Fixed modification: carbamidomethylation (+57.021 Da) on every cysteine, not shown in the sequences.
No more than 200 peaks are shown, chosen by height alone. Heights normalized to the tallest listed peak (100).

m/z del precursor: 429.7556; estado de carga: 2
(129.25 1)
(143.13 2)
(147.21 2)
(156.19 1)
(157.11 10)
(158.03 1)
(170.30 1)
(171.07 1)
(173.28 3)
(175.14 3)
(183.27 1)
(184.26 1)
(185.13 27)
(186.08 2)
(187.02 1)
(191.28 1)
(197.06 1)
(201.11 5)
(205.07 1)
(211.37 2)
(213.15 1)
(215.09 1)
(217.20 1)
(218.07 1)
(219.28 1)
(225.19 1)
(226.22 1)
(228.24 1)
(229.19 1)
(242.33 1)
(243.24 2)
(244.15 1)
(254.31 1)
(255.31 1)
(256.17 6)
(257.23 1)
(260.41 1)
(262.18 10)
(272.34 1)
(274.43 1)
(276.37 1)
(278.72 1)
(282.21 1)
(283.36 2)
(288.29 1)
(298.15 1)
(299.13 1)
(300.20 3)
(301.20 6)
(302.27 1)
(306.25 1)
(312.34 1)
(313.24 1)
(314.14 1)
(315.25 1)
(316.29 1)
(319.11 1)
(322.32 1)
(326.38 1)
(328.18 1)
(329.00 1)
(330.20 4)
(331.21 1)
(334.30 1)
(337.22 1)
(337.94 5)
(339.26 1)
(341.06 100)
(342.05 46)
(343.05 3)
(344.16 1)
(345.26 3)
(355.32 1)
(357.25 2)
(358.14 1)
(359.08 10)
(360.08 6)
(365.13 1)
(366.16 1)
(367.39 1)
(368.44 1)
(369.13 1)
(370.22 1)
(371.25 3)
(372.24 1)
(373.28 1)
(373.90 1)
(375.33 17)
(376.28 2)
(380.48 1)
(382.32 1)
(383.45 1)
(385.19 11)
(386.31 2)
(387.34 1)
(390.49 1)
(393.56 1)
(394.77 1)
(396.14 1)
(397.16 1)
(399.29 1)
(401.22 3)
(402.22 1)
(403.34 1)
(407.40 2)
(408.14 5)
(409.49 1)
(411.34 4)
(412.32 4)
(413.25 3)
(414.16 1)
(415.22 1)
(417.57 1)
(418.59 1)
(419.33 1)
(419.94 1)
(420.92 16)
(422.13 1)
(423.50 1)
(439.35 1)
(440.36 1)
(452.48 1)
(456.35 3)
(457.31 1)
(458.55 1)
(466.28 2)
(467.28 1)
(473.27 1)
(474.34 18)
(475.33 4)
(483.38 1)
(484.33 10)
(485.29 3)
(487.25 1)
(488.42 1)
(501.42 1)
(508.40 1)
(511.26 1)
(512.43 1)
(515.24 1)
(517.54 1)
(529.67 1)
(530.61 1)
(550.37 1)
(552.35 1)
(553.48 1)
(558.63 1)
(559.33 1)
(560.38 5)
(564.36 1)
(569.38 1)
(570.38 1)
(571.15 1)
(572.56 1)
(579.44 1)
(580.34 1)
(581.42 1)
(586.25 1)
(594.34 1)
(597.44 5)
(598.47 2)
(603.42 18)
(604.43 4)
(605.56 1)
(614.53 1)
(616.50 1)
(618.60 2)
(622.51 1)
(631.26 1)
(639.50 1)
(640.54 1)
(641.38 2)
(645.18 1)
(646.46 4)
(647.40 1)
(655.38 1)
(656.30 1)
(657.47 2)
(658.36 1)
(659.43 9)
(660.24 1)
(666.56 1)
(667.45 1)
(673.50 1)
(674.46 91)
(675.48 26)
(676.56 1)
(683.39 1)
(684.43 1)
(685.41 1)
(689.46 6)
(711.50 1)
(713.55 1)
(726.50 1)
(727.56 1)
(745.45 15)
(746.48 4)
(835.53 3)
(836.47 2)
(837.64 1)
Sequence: IAAEVLSR (0.99)
Elemental formula: C37H67N11O12; Intensity explained: 46%; Protein's organism: Thermaerobacillus caldiproteolyticus; Observed mass: 857.497 Da; Order not fixed by the main ion series: none
Labelled peaks: 175.14 is y1+ +R, 262.18 is y2+ +S, 375.33 is y3+ +L, 474.34 is y4+ +V, 603.42 is y5+ +E, 674.46 is y6+ +A, 745.45 is y7+ +A, 185.13 is b2+ +IA, 256.17 is b3+ +A, 385.19 is b4+ +E, 484.33 is b5+ +V, 597.44 is b6+ +L, 157.11 is y1-H2O+ or a2+, 420.92 is prec-H2O++, 376.28 is y3+ iso1, 386.31 is b4+ iso1, 475.33 is y4+ iso1, 485.29 is b5+ iso1, 598.47 is b6+ iso1, 604.43 is y5+ iso1, 675.48 is y6+ iso1, 746.48 is y7+ iso1

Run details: Organism: Thermaerobacillus caldiproteolyticus. Culture supernatant after 12 h at 55°C in casein medium; proteins precipitated with TCA/acetone, denatured in guanidine-HCl, reduced, alkylated, trypsin digested, ZipTip C18 desalted; LC-MS/MS on LTQ Orbitrap Elite. Sample conditions: strain: 1A02591; material: culture supernatant (secretome); medium: casein medium (0.3% casein, 0.2% yeast extract, artificial seawater, pH 7.5); time: 12 h growth at 55°C; extract: TCA/acetone precipitated proteins, trypsin digest; genome: JAEILW000000000. Proteins were subjected to digestion with trypsin. Acquisition details: instrument LTQ Orbitrap Elite, fragmentation CID. MS2 resolution: low (0.5 m/z tolerance).